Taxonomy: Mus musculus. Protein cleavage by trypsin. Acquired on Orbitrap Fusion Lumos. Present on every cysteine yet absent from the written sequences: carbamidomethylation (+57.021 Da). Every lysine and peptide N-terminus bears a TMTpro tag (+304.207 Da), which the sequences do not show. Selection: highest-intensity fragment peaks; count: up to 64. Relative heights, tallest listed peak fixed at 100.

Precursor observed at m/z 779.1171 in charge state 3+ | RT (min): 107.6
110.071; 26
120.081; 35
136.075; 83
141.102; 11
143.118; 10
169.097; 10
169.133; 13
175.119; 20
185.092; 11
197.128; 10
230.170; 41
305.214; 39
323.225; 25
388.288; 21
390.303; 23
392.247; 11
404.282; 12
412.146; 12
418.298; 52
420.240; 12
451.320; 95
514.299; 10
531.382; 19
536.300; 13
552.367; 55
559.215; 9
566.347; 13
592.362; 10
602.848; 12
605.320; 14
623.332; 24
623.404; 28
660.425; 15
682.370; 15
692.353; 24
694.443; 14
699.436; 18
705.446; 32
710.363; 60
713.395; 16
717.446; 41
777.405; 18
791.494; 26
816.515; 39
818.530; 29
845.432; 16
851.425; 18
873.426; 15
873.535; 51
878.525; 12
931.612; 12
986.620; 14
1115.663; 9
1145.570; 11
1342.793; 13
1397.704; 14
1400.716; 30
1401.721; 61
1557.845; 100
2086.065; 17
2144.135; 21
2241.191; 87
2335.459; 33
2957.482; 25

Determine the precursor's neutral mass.
Applying (m/z − 1.00728) × 3 yields 2334.329 Da.

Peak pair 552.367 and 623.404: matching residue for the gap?
The two peaks differ by 71.037; this matches alanine (A), residue mass 71.037.

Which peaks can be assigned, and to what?
y1 +K: 451.320
y2 +T: 552.367
y3 +A: 623.404
y4 +A: 694.443
y5 +P: 791.494
y6 +S: 878.525
b1 +L: 418.298
b2 +L: 531.382
b3 +E: 660.425
b4 +G: 717.446
b5 +V: 816.515
b6 +G: 873.535
b7 +L: 986.620
b8 +E: 1115.663
b10 +NL: 1342.793
b4-H2O: 699.436
a1: 390.303
whole tag: 305.214

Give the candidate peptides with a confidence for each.
LLEGVGLENLDSPAATK, probability 0.99

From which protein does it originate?
DnaJ heat shock protein family (Hsp40) member C13 (Dnajc13, D4AFX7), residues 2145 to 2161.

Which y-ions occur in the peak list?
y1, y2, y3, y4, y5 and y6.